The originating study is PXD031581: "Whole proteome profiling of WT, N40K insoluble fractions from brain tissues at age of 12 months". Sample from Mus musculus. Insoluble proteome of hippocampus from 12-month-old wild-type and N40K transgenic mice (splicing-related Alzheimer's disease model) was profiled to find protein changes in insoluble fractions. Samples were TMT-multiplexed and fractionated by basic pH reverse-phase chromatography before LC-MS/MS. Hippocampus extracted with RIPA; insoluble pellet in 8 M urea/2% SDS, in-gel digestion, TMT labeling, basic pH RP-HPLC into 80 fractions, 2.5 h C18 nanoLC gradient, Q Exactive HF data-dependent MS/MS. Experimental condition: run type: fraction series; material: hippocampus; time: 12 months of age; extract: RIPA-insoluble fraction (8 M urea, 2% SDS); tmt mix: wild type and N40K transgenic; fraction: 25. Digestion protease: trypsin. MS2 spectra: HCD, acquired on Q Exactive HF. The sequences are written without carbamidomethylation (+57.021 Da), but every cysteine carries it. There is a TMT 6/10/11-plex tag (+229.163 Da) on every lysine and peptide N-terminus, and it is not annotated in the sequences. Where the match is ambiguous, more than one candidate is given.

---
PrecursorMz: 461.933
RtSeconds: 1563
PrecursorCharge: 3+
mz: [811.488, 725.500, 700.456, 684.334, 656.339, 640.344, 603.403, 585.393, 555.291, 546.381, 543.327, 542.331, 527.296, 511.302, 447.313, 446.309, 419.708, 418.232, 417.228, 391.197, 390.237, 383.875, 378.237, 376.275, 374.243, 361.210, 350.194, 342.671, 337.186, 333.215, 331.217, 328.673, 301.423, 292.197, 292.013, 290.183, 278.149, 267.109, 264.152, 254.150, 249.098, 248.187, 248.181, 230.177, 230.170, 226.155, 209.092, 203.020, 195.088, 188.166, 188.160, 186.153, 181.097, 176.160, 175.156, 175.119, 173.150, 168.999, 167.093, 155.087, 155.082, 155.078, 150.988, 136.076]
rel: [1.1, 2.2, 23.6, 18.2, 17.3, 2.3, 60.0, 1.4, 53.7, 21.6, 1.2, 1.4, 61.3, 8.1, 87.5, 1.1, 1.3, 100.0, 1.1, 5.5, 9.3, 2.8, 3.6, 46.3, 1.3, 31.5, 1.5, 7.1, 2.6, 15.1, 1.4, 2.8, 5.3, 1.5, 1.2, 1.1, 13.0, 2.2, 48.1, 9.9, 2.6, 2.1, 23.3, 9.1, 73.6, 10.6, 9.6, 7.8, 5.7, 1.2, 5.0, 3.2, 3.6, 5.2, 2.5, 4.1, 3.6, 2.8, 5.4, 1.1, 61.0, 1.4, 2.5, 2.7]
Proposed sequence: MGHEPGVAK [high, 99%]
Modifications: only the fixed ones
Backbone bonds with an ion: 8 of 8
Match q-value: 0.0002
Protein: Claudin-11 (Cldn11, Q60771)
Location: 108-116
Taxon: Mus musculus
Neutral mass: 1382.777 Da
Stretches of unproven order: none
Peak labels:
155.082 → int(PG)
167.093 → int(GH-CO)
195.088 → int(GH)
230.170 → tag ion
249.098 → int(HE-H2O)
254.150 → int(PGV)
267.109 → int(HE)
278.149 → b3++
333.215 → a1+
342.671 → b4++
361.210 → b1+
376.275 → y1+
390.237 → a2+
391.197 → b5++
418.232 → b2+
419.708 → b6++
447.313 → y2+
527.296 → a3+
546.381 → y3+
555.291 → b3+
585.393 → y4-H2O+
603.403 → y4+
656.339 → a4+
684.334 → b4+
700.456 → y5+
811.488 → y6-H2O+